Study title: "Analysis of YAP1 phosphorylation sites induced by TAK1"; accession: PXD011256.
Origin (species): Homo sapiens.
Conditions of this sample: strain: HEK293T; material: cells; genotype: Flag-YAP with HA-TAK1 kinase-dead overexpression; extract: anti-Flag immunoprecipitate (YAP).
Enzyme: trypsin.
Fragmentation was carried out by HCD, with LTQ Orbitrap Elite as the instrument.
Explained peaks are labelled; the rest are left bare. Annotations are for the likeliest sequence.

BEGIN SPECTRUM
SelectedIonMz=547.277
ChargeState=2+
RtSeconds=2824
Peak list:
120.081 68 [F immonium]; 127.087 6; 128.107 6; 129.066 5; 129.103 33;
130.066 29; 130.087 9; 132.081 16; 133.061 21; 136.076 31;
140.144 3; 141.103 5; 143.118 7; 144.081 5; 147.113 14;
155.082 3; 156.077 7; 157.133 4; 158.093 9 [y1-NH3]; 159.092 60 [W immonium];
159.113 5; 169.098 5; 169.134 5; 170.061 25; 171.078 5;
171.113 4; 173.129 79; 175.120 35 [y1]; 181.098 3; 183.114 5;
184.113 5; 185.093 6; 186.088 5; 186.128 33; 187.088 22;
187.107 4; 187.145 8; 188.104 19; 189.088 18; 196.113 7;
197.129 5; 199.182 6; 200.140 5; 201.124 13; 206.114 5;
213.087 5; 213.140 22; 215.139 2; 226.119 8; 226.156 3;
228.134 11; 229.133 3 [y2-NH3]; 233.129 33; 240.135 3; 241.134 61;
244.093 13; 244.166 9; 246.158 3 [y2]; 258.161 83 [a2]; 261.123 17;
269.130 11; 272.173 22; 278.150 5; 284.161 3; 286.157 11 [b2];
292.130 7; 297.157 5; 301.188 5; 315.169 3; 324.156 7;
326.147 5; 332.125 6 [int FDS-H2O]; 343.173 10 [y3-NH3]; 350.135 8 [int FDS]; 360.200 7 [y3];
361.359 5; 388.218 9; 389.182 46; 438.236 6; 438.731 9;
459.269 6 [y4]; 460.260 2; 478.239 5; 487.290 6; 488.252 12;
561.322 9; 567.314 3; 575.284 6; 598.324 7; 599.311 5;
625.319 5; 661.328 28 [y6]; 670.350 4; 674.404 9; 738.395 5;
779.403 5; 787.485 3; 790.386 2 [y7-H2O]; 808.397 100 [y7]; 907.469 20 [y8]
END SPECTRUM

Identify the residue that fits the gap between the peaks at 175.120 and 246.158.
A difference of 71.038 is observed; it matches alanine (A), residue mass 71.037.

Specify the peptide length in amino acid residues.
The peptide has 9 residues.

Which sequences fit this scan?
#1 WVFDSVNAR | 0.99